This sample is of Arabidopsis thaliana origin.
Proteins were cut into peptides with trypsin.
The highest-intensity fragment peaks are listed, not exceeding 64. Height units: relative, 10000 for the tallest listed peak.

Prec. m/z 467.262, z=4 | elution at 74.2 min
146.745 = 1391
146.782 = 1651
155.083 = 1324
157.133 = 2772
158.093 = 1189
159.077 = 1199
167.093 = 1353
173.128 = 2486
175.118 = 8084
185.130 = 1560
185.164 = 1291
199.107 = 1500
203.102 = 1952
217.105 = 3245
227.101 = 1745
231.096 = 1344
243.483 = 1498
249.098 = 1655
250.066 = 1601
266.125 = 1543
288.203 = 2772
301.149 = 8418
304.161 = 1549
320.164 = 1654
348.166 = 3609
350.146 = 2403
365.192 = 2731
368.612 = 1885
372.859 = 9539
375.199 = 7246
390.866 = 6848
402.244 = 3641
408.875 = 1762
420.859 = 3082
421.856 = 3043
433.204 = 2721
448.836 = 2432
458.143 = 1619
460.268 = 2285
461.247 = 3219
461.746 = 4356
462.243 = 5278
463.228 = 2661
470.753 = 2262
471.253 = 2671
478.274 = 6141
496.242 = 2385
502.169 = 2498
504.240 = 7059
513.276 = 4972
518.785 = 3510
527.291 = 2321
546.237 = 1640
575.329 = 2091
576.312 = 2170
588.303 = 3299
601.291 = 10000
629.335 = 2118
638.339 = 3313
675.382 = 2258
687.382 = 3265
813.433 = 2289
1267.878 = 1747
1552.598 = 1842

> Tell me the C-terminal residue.
The residue is arginine (R).

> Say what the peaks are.
158.093 (y1-NH3), 175.118 (y1), 199.107 (PE-CO internal), 227.101 (PE internal), 249.098 (b2-NH3), 266.125 (b2), 301.149 (y5^2+), 304.161 (y2), 348.166 (b3-NH3), 350.146 (PN[Deamidated]H internal), 365.192 (b3), 375.199 (y3), 460.268 (b4-H2O), 461.247 (b4-NH3), 461.746 (b8-H2O^2+), 462.243 (b8-NH3^2+), 463.228 (IPN[Deamidated]H internal), 470.753 (b8^2+), 471.253 (b8^2+ M+1), 478.274 (b4), 504.240 (y4), 518.785 (b9-NH3^2+), 527.291 (b9^2+), 575.329 (b10-NH3^2+), 576.312 (PN[Deamidated]HIL internal), 601.291 (y5), 629.335 (y11-H2O^2+), 638.339 (y11^2+), 675.382 (PN[Deamidated]HILV internal), 813.433 (y7)

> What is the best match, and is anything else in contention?
QHVIIPN[Deamidated]HILVPEAER, probability 95%

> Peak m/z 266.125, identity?
m/z 266.125 corresponds to b2, i.e. the first 2 residues (QH), charge 1+.

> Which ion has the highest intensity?
At m/z 601.291: y5, corresponding to the last 5 residues (PEAER), charge 1+.

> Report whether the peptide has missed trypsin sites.
None.